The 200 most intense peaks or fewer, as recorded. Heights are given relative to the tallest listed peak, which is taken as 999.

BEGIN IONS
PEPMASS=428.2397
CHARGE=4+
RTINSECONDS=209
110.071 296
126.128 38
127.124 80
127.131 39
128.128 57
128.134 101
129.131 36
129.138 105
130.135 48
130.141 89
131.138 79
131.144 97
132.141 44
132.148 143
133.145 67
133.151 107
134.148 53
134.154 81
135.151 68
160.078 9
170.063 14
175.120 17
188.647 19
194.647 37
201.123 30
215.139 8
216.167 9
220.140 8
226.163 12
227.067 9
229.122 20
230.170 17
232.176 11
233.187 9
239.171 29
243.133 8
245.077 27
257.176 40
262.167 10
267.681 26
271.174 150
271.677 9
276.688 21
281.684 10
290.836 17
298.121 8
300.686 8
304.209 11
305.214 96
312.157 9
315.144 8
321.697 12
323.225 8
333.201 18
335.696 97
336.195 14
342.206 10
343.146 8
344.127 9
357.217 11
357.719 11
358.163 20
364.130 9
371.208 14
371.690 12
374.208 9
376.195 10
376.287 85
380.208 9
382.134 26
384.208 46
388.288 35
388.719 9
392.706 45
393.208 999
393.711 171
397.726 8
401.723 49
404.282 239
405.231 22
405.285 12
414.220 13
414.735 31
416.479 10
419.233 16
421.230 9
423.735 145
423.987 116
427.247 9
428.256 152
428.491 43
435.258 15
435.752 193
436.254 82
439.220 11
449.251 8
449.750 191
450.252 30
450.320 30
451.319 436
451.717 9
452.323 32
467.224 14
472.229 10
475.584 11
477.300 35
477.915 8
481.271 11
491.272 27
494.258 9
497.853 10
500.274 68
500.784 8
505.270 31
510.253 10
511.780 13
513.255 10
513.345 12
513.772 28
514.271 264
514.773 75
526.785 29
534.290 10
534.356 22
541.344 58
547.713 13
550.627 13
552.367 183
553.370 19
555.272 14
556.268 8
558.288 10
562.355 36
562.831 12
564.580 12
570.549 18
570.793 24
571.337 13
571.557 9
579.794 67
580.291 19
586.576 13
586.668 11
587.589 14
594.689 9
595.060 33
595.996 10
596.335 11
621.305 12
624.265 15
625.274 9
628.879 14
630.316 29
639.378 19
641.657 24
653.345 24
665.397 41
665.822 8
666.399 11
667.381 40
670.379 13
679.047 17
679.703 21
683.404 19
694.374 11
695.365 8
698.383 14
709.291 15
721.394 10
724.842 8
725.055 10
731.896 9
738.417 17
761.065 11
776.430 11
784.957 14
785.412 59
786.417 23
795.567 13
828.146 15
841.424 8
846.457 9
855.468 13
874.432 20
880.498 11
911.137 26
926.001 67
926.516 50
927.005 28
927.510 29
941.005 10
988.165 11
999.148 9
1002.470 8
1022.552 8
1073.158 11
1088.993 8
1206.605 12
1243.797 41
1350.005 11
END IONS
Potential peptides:
1. [+304.2071]-VHEDIEMTK[+304.2071] | confident
Modified residues: a TMTpro tag on the N-terminus and a TMTpro tag on K9
Molecular formula: C62[13C]14H126N14[15N]4O23S
Calculated mass: 1708.9315 Da
Mass error: -1.1 ppm
Explained intensity: 69%
Backbone bonds with an ion: 8 of 8
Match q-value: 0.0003
Source protein: Excitatory amino acid transporter 2 (SLC1A2, P43004)
Location: 510-518
Protein's organism: Homo sapiens
Precursor neutral mass: 1708.930 Da
Marked peaks:
110.071: Imm-H
126.128: reporter ion
127.124: reporter ion
127.131: reporter ion
128.128: reporter ion
128.134: reporter ion
129.131: reporter ion
129.138: reporter ion
130.135: reporter ion
130.141: reporter ion
131.138: reporter ion
131.144: reporter ion
132.141: reporter ion
132.148: reporter ion
133.145: reporter ion
133.151: reporter ion
134.148: reporter ion
134.154: reporter ion
135.151: reporter ion
215.139: int. IE-CO
226.163: y_1++
227.067: int. ED-H2O
243.133: int. IE
245.077: int. ED
262.167: b_2-H2O++
267.681: y_2-H2O++
271.174: b_2++
271.677: b_2++ iso1
276.688: y_2++
305.214: cleaved tag
333.201: y_3-H2O++
335.696: b_3++
336.195: b_3++ iso1
342.206: y_3++
358.163: int. EDI
376.287: a_1
382.134: int. HED
384.208: b_4-H2O++
393.208: b_4++
393.711: b_4++ iso1
397.726: y_4-H2O++
404.282: b_1
405.285: b_1 iso1
423.735: p-H2O++++
423.987: p-NH3++++
449.750: b_5++
450.252: b_5++ iso1
451.319: y_1
452.323: y_1 iso1
505.270: b_6-H2O++
511.780: y_6-H2O++
513.345: a_2
514.271: b_6++
514.773: b_6++ iso1
534.356: y_2-H2O
541.344: b_2
552.367: y_2
553.370: y_2 iso1
570.793: b_7-H2O++
579.794: b_7++
580.291: b_7++ iso1
621.305: b_8-H2O++
630.316: b_8++
665.397: y_3-H2O
666.399: y_3-H2O iso1
670.379: b_3
683.404: y_3
785.412: b_4
786.417: b_4 iso1
855.468: p++
1022.552: y_6-H2O

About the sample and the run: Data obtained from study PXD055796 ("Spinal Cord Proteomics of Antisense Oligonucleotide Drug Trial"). Species of origin: Homo sapiens. Recorded for this sample: run type: fraction series; material: spinal cord tissue; extract: high-pH reversed-phase peptide fraction; fraction: 62. For digestion, trypsin was used. Which instrument and fragmentation? Orbitrap Astral and HCD.